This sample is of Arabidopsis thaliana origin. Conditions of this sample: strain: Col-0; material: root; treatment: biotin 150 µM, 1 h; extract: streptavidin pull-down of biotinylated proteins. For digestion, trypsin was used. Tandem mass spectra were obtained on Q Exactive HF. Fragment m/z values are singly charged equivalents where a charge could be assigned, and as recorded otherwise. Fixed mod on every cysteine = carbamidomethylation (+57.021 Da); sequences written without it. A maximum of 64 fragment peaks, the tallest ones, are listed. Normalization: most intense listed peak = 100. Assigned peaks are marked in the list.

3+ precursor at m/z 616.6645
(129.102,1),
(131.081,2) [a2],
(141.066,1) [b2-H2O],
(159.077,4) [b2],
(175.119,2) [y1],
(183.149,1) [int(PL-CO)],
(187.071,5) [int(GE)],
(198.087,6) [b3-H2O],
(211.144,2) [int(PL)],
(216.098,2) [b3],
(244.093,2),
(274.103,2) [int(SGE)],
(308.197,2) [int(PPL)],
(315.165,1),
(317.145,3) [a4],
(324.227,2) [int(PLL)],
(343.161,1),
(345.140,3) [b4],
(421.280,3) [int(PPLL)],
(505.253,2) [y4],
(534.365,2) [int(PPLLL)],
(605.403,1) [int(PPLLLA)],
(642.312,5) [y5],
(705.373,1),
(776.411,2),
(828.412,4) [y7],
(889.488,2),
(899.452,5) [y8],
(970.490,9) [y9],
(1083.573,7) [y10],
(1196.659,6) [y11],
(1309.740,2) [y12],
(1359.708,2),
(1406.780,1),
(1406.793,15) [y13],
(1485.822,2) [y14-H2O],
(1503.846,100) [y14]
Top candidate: ASGEPPLLLAASVHCAVR (0.99)
Formula: C80H134N24O24S | Monoisotopic mass: 1846.9724 Da | Error: -0.4 ppm | Bonds covered: 13 of 17 | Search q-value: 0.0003 | Neutral mass: 1846.972 Da